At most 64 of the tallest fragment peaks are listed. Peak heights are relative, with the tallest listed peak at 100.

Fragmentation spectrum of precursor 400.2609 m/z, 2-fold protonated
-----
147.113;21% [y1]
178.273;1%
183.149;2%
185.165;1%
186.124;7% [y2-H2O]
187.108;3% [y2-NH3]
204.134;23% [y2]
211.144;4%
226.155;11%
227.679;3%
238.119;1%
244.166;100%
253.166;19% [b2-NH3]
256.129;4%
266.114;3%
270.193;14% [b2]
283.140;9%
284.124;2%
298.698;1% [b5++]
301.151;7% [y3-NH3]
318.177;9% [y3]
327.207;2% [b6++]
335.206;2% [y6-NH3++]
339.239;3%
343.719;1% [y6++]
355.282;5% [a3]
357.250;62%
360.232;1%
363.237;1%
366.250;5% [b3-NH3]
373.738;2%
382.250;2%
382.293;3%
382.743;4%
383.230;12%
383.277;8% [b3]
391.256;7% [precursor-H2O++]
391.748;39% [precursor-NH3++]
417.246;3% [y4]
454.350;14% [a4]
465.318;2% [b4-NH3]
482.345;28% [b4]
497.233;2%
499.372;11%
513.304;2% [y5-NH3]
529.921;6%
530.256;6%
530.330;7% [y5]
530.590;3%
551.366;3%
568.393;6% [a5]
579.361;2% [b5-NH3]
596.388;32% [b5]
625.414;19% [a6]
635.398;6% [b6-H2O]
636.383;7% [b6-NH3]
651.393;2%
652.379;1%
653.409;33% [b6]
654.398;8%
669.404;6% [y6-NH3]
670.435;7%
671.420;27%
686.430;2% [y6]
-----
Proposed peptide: LRIVNGK
Confidence: 99%
Theoretical neutral mass: 798.5076 Da
Share of listed intensity explained: 53%
Backbone bonds with an ion: 6 of 6
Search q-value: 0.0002
Neutral mass: 798.507 Da
Residues whose order the peaks leave open: none

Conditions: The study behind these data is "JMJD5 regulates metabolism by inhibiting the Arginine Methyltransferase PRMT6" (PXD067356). Organisms in this study: Homo sapiens and Mus musculus. Conditions of this sample: genotype: JMJD5 catalytically dead mutant. The proteins underwent trypsin digestion. MS instrument: Orbitrap Fusion Lumos | fragmentation: HCD.